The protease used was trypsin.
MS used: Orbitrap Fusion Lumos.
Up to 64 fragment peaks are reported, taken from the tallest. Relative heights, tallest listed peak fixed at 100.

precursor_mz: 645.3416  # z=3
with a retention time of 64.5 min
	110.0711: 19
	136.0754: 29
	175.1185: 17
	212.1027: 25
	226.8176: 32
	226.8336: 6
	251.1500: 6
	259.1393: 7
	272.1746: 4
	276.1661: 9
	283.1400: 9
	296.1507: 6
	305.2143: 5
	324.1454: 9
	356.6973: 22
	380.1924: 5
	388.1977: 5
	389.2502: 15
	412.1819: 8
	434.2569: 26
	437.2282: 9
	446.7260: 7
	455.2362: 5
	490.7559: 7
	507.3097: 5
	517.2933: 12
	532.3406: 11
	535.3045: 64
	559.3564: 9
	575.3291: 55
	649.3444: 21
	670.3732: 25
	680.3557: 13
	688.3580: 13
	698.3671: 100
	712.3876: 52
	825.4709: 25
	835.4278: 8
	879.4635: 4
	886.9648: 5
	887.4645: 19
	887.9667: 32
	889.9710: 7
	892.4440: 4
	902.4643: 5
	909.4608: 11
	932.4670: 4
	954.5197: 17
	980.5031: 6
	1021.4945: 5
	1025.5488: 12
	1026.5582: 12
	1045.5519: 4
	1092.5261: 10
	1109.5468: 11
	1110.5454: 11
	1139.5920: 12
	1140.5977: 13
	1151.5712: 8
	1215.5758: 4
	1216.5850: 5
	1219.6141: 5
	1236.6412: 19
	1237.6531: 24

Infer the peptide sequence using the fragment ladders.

Neutral mass 1933.003 Da (precursor m/z 645.3416, 3+).

With water plus a proton (19.018) as the starting point, the y ladder from the C-terminus reads:
y1 175.1185: +156.1007 = R
y2 276.1661: +101.0476 = T
y3 389.2502: +113.0841 = L/I
y4 575.3291: +186.0789 = W
y5 712.3876: +137.0585 = H
y6 825.4709: +113.0833 = L/I
y7 954.5197: +129.0488 = E
y8 1025.5488: +71.0291 = A
y9 1139.5920: +114.0432 = N
y10 1236.6412: +97.0492 = P
MH+ exceeds the last y ion by 697.37, corresponding to a gap that this step does not resolve

b series, N-terminal residue first, counted from a proton (1.007):
b1 434.2569: +433.2496 = E with the terminal +304.21
b2 535.3045: +101.0476 = T
b3 698.3671: +163.0626 = Y
b5 909.4608: +211.0937 = a gap, perhaps N + P
b6 980.5031: +71.0423 = A
b7 1109.5468: +129.0437 = E

Peptide matched to the spectrum: [+304.2071]-ETYPNAEIHWITR, computed mass 1933.002 Da. Caveat: nothing in these steps tells L from I.

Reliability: confident
Ion assignments:
m/z 175.1185: y1
m/z 276.1661: y2
m/z 389.2502: y3
m/z 575.3291: y4
m/z 712.3876: y5
m/z 356.6973: y5^2
m/z 825.4709: y6
m/z 954.5197: y7
m/z 1025.5488: y8
m/z 1139.5920: y9
m/z 1236.6412: y10
m/z 434.2569: b1
m/z 535.3045: b2
m/z 698.3671: b3
m/z 909.4608: b5
m/z 980.5031: b6
m/z 1109.5468: b7
m/z 259.1393: y2-NH3
m/z 1219.6141: y10-NH3
m/z 517.2933: b2-H2O
m/z 892.4440: b5-NH3
m/z 507.3097: a2
m/z 670.3732: a3
m/z 212.1027: internal-PN
m/z 251.1500: internal-IH
m/z 283.1400: internal-PNA
m/z 296.1507: internal-HW-CO
m/z 324.1454: internal-HW
m/z 380.1924: internal-EIH
m/z 412.1819: internal-PNAE
m/z 437.2282: internal-IHW
m/z 110.0711: imm(H)
m/z 136.0754: imm(Y)
m/z 305.2143: tag ion
m/z 1026.5582: y8 M+1
m/z 1110.5454: b7 M+1
m/z 1140.5977: y9 M+1
m/z 1237.6531: y10 M+1